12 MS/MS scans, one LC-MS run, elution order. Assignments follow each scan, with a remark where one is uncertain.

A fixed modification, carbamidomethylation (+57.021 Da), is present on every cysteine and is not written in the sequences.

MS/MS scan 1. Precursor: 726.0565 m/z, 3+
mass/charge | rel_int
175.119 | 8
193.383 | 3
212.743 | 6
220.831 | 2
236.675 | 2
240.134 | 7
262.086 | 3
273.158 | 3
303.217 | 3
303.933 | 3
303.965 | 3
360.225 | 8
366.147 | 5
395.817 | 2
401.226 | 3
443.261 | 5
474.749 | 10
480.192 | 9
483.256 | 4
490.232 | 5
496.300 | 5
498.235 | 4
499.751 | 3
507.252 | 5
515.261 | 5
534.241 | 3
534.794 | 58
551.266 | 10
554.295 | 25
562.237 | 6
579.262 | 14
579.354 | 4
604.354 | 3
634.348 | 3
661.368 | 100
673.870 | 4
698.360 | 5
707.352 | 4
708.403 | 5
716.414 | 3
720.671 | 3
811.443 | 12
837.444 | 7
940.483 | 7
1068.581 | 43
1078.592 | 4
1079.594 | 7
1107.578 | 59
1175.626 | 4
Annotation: none
Plausible peptides: unknown

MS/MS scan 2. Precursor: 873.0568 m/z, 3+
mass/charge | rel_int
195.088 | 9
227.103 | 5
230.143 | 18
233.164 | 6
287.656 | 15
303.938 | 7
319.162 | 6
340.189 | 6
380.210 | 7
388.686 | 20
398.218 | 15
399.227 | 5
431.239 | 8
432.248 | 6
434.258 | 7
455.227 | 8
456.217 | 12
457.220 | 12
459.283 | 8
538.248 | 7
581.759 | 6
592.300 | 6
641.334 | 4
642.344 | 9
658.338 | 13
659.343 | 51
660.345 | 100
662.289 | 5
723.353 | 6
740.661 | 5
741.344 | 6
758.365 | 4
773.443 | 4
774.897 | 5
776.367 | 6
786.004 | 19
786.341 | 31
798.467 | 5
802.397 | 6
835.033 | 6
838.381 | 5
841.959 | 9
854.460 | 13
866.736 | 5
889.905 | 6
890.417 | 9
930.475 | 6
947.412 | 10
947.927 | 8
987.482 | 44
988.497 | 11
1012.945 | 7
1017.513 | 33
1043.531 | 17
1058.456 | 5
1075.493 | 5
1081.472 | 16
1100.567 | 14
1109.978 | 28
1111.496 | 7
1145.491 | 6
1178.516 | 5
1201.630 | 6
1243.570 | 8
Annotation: y3 at 459.28, y3++ at 230.14, y4++ at 287.66, y6 at 776.37, y6++ at 388.69, y9 at 1075.49, y9++ at 538.25, y10++ at 581.76, y15++ at 889.91, y16++ at 947.41, y17++ at 1012.95, y18++ at 1081.47, y19++ at 1109.98, y20++ at 1178.52, y20+++ at 786.00, y21+++ at 835.03, b3 at 398.22, b5 at 592.30, b6 at 723.35, b7 at 838.38, y6-H2O at 758.37, y9-NH3 at 1058.46, y10-NH3 at 1145.49, b3-H2O at 380.21, b11-H2O++ at 662.29, a2 at 233.16, precursor-H2O+++ at 866.74, int(TISP) at 399.23, y20+++ isotope at 786.34
Plausible peptides:
1. LFHGHMDECLTISPSDSDDQRR via the M+1 peak (prob. 99%)
Molecular formula: C107H166N34O39S2
Intensity explained: 38%
Backbone bonds with an ion: 12 of 21
Protein's organism: Mus musculus

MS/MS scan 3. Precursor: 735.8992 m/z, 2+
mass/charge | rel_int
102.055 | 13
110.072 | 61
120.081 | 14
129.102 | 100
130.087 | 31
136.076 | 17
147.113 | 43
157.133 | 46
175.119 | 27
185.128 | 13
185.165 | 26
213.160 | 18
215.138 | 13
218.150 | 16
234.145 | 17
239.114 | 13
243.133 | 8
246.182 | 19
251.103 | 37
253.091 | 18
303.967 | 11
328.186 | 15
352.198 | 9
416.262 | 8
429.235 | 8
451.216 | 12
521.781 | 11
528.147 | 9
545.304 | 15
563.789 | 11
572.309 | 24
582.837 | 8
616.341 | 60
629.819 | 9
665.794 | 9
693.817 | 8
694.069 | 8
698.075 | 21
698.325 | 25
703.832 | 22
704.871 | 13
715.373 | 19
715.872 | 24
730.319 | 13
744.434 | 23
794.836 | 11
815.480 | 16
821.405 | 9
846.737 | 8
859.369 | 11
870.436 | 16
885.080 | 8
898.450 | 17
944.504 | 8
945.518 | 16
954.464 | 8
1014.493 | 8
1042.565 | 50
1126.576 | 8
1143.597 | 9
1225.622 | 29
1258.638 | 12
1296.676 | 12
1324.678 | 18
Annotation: none
Plausible peptides: no confident match

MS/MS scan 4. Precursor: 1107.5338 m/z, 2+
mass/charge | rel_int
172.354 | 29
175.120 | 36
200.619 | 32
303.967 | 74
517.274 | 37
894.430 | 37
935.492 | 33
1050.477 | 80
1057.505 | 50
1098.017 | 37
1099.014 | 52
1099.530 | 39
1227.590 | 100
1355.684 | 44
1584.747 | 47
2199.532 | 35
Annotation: y1 at 175.12, y4 at 517.27, y7 at 894.43, y8 at 1057.51, y10 at 1227.59, y11 at 1355.68, y13 at 1584.75, y18++ at 1050.48, precursor-H2O++ at 1098.02
Plausible peptides:
1. IPSAEMNDKGLYTFEVENR via the M+1 peak (prob. 90%)
Molecular formula: C96H149N25O33S
Intensity explained: 61%
Backbone bonds with an ion: 8 of 18
Protein's organism: Mus musculus

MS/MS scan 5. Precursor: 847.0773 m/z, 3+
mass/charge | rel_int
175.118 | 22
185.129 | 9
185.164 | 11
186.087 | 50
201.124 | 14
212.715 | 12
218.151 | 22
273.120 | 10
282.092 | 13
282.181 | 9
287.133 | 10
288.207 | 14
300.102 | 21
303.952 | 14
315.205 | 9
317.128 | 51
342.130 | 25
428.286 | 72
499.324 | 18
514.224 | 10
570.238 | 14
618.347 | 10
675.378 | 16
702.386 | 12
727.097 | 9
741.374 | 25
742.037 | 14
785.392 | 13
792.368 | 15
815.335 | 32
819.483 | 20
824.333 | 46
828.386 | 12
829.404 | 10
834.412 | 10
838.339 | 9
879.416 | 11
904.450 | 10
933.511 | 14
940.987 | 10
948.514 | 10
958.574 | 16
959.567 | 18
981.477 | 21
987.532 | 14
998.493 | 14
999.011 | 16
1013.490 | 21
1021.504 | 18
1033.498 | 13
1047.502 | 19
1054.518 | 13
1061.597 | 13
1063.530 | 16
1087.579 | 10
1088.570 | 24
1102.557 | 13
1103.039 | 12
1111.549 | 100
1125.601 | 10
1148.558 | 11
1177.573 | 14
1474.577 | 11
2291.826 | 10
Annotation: y2 at 218.15, y3 at 315.21, y7 at 819.48, y8 at 948.51, y9 at 1061.60, y16++ at 940.99, y17++ at 998.49, y19++ at 1111.55, y19+++ at 741.37, b2 at 186.09, b3 at 317.13, y2-NH3 at 201.12, y18-NH3++ at 1054.52, y19-H2O++ at 1102.56, y19-NH3++ at 1103.04, b3-NH3 at 300.10, int(PED) at 342.13, int(PEDID) at 570.24
Plausible peptides:
1. NAMPEDIDEYAVEIEGKRYPAK via the M+1 peak (prob. 90%)
Molecular formula: C111H172N28O38S
Intensity explained: 38%
Backbone bonds with an ion: 9 of 21
Protein's organism: Mus musculus

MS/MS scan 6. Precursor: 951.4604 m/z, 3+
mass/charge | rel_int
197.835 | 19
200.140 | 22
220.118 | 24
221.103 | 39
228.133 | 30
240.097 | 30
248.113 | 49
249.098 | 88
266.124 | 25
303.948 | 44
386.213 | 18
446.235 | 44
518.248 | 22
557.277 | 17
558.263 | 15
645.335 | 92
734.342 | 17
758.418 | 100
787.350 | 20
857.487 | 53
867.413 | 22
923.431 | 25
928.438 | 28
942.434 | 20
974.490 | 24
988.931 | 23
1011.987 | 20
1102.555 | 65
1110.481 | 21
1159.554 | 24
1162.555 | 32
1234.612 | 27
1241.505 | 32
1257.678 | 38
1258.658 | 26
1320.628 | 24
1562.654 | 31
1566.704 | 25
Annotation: y4 at 446.24, y6 at 645.34, y7 at 758.42, y8 at 857.49, y10 at 1102.56, y12 at 1320.63, y14 at 1566.70, b2 at 266.12, y2-H2O at 200.14, y5-NH3 at 557.28, b2-H2O at 248.11, b2-NH3 at 249.10, b17-NH3++ at 988.93
Plausible peptides:
1. QHPDTLKYSTLMDSMNMVLAQNNAK via the M+2 peak (prob. 90%)
Molecular formula: C120H196N34O40S3
Intensity explained: 49%
Backbone bonds with an ion: 8 of 24
Protein's organism: Mus musculus

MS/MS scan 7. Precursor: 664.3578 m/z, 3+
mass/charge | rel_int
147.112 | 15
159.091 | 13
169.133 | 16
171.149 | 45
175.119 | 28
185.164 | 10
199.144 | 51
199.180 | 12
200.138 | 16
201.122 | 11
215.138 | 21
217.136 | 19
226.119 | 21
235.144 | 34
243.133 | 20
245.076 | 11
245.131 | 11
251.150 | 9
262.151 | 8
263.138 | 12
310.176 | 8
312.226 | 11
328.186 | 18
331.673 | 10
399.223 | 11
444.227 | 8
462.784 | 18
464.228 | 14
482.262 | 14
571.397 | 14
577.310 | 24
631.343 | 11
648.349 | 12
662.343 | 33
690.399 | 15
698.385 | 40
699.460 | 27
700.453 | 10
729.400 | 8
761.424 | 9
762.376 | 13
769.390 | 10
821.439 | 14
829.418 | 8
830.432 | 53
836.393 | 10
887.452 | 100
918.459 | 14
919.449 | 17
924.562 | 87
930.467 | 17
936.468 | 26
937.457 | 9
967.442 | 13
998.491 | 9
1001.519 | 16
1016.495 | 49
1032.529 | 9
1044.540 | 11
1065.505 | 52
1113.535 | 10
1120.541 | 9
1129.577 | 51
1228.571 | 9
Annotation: y1 at 175.12, y5 at 571.40, y6 at 699.46, y8 at 924.56, y8++ at 462.78, b2 at 245.13, b7 at 836.39, b8 at 967.44, y12-NH3++ at 690.40, y16-NH3++ at 930.47, a2 at 217.14
Plausible peptides:
1. IMDSFKNMVPQQALVIR via the M+1 peak (prob. 85%)
Molecular formula: C88H148N24O24S2
Intensity explained: 20%
Backbone bonds with an ion: 7 of 16
Protein's organism: Mus musculus

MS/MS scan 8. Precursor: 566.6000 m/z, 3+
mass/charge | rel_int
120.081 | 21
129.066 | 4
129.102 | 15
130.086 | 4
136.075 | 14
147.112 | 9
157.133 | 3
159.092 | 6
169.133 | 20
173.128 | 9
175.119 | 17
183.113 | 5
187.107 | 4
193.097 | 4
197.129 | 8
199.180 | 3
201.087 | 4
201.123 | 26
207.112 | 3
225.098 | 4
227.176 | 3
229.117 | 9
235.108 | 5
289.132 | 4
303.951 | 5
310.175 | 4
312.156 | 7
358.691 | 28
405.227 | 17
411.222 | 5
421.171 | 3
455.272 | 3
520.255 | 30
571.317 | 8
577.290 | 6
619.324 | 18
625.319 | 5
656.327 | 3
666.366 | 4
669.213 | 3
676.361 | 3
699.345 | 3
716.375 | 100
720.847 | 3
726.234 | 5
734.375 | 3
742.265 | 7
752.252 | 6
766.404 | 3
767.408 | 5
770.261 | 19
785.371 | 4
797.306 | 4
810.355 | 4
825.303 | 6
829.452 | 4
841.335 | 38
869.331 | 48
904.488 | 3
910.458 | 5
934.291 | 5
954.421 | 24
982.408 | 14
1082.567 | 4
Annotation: y1 at 175.12, y3 at 405.23, y4 at 520.26, y5 at 619.32, y6 at 716.38, y6++ at 358.69, y7 at 829.45, y11++ at 656.33, y12++ at 720.85, y13++ at 785.37, b2 at 129.07, b6 at 669.21, b7 at 770.26, b8 at 869.33, b9 at 982.41, y2-NH3 at 289.13, y6-NH3 at 699.35, b7-H2O at 752.25, a7 at 742.27, a8 at 841.34, a9 at 954.42, int(PV-CO) at 169.13, int(TV-CO) at 173.13, int(TV-H2O) at 183.11, int(PV) at 197.13, int(AE) at 201.09, int(TV) at 201.12, int(PVD) at 312.16, int(PVDV) at 411.22
Plausible peptides:
1. GAEEMETVIPVDVMR with a sodium ion in place of a proton (+21.982 Da); the site is not settled (prob. 90%)
Protein's organism: Mus musculus

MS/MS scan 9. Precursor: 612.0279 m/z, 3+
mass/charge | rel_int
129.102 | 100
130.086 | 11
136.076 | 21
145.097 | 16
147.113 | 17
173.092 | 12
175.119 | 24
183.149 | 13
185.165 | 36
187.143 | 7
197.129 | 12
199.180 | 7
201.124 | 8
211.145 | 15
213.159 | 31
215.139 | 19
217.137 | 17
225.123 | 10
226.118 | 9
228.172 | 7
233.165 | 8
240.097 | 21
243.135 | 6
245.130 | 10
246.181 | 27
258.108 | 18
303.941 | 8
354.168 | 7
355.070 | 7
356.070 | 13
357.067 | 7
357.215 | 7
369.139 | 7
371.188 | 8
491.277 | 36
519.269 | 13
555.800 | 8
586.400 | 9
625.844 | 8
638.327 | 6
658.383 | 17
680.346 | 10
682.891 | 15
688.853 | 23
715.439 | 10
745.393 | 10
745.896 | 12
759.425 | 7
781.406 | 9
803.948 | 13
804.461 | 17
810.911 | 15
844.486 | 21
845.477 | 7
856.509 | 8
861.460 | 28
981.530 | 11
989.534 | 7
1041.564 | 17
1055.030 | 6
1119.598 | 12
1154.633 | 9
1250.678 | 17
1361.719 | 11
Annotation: y1 at 147.11, y2 at 246.18, y6 at 680.35, y7 at 781.41, y9 at 1041.56, y10 at 1154.63, y12++ at 682.89, y14++ at 803.95, b2 at 228.17, b3 at 357.22, b15++ at 844.49, y1-H2O at 129.10, y1-NH3 at 130.09, y11-NH3 at 1250.68, y11-NH3++ at 625.84, b2-NH3 at 211.15
Plausible peptides:
1. VKELPLIFITPLSDVK with a sodium ion in place of a proton (+21.982 Da) (unlocalised) (prob. 90%)
Protein's organism: Mus musculus

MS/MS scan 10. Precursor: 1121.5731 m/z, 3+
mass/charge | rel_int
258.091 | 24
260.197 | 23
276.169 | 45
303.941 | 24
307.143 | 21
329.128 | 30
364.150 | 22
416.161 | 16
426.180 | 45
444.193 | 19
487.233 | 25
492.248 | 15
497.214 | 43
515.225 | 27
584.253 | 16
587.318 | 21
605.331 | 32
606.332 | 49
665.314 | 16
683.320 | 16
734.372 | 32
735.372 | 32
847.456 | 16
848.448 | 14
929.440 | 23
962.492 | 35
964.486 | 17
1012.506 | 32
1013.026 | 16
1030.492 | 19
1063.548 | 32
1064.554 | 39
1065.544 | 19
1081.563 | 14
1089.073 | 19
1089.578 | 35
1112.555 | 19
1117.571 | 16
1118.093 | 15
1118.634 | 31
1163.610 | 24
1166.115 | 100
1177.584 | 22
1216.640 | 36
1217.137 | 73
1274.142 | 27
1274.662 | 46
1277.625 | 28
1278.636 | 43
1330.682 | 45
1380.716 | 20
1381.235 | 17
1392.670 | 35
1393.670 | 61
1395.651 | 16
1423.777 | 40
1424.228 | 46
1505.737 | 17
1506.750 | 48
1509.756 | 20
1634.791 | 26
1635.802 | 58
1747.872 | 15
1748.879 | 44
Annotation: y2 at 307.14, y5 at 606.33, y9 at 1118.63, y12 at 1509.76, y18++ at 1089.07, y19++ at 1117.57, y20++ at 1166.12, y21++ at 1216.64, y22++ at 1274.14, y23++ at 1330.68, b3 at 329.13, b4 at 416.16, b5 at 515.23, b9 at 929.44, b10 at 1030.49, b5-H2O at 497.21, b6-H2O at 584.25, b7-H2O at 683.32, a5 at 487.23, int(PCSV) at 444.19, y18++ isotope at 1089.58, y21++ isotope at 1217.14
Plausible peptides:
1. APCSVSVLDTPGPPINFVFEDIRKDSVLCK via the M+2 peak (prob. 90%)
Molecular formula: C149H238N38O46S2
Intensity explained: 37%
Backbone bonds with an ion: 13 of 29
Protein's organism: Mus musculus

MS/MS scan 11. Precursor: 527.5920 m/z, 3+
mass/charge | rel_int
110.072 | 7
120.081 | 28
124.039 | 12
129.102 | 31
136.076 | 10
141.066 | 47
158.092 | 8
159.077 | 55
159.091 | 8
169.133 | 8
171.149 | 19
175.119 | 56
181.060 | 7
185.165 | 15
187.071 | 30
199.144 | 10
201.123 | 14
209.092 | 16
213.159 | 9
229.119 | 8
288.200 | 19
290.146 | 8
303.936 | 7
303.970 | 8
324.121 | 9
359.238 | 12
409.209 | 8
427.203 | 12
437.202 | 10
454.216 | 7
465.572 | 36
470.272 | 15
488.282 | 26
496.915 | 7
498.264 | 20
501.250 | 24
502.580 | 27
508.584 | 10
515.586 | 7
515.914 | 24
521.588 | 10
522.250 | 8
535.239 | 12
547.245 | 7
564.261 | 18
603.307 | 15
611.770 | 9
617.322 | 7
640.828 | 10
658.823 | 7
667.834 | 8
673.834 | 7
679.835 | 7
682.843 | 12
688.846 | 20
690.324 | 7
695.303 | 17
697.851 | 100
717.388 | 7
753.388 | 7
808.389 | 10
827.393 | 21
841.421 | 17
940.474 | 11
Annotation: y1 at 175.12, y2 at 288.20, y3 at 359.24, y4 at 488.28, y12++ at 640.83, y14++ at 697.85, y14+++ at 465.57, y15+++ at 508.58, b2 at 187.07, y1-NH3 at 158.09, y4-H2O at 470.27, y14-H2O++ at 688.85, a2 at 159.08, precursor-H2O+++ at 521.59
Plausible peptides:
1. GEGGSGLLAAIEEAIR with a calcium ion in place of two protons (+37.947 Da); the site is not settled (prob. 40%)

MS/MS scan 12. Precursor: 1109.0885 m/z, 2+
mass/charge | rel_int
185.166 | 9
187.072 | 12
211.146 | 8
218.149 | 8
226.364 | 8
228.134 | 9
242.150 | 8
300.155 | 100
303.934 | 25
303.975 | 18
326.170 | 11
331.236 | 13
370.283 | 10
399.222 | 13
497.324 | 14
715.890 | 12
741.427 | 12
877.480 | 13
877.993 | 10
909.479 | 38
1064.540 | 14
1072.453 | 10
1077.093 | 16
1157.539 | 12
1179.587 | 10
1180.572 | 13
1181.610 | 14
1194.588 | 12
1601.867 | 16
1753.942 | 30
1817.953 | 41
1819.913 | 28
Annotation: y2 at 218.15, y3 at 331.24, y10 at 1179.59, y16 at 1817.95, y16++ at 909.48, b2 at 187.07, b3 at 300.16, b4 at 399.22, y16-CH4SO at 1753.94, y16-CH4SO++ at 877.48, int(PL) at 211.15, int(PLD) at 326.17
Plausible peptides:
1. GELVPLDTVLDM[+15.9949]LRDAMLAK via the M+1 peak (prob. 60%)
2. GELVPLDTVLDMLRDAM[+15.9949]LAK via the M+1 peak (prob. 30%)
Positional isomers that this scan does not fully resolve.
Protein's organism: Mus musculus

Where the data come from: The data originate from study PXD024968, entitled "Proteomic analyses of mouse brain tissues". Biological source: Mus musculus. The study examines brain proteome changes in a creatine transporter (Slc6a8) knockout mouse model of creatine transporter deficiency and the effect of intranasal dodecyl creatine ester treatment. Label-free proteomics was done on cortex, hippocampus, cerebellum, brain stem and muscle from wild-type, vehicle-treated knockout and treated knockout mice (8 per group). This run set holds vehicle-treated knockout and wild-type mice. Digestion of the proteins employed trypsin. Instrument: Q Exactive HF, HCD.